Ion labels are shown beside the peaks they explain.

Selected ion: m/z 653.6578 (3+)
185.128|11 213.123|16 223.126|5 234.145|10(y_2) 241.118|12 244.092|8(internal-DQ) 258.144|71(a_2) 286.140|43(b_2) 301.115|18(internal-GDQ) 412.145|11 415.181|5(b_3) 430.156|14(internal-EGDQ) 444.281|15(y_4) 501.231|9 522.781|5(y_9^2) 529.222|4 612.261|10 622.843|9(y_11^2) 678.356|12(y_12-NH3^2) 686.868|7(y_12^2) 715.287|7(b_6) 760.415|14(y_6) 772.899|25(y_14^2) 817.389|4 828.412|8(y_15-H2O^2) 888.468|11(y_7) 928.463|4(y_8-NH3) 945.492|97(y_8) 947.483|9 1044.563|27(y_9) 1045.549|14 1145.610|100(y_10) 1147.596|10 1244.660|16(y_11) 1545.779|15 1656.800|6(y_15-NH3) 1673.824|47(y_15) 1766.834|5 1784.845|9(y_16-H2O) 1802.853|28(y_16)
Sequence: (cam)-VEEGDQVTVGQC(cam)RPLSK
How sure: strong, 85%
Other contenders: none
Chemical formula: C80H135N25O30S; Mass error: -0.6 ppm; Explained intensity: 82%; Cleavages seen: 12 of 16; Protein: Small ribosomal subunit protein uS17 N-terminal domain-containing protein (BJF96_g4375, A0A2J8F4N5); Observed mass: 1957.952 Da

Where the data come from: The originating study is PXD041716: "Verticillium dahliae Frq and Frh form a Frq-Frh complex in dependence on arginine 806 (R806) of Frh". Sampled organism(s): Verticillium dahliae JR2. The sample: strain: JR2; material: mycelium; medium: simulated xylem medium; time: 2 days; extract: GFP pull-down eluate. Peptides were generated by digestion with trypsin. MS instrument: Q Exactive HF. Fragment peaks have been charge-reduced to 1+ wherever their charge could be determined.